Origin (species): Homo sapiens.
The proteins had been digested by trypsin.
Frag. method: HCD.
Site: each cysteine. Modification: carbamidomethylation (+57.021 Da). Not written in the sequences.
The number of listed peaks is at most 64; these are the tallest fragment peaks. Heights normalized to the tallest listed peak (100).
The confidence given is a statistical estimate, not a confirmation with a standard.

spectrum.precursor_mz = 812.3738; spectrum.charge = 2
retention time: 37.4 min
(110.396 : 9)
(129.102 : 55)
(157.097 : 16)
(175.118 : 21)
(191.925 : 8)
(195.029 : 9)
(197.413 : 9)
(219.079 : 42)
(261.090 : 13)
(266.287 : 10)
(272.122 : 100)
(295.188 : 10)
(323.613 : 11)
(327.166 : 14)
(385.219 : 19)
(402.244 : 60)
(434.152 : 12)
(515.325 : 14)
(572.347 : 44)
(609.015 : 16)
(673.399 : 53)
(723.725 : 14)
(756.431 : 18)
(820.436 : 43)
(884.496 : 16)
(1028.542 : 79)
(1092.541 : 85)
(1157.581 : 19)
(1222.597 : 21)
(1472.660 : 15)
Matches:
* GVDMEGSQM[Oxidation]TGINLR [99%]
Chemical formula: C64H110N20O25S2
Calculated mass: 1622.7392 Da
Share of listed intensity explained: 77%
Species: Homo sapiens
What each peak is: a2 = 129.102 | b2 = 157.097 | y1 = 175.118 | internal ME = 261.090 | b3 = 272.122 | y3-NH3 = 385.219 | y3 = 402.244 | y4 = 515.325 | y5 = 572.347 | y6 = 673.399 | y7-CH4SO = 756.431 | y7 = 820.436 | y8-CH4SO = 884.496 | y10-CH4SO = 1028.542 | y10 = 1092.541 | y11-CH4SO = 1157.581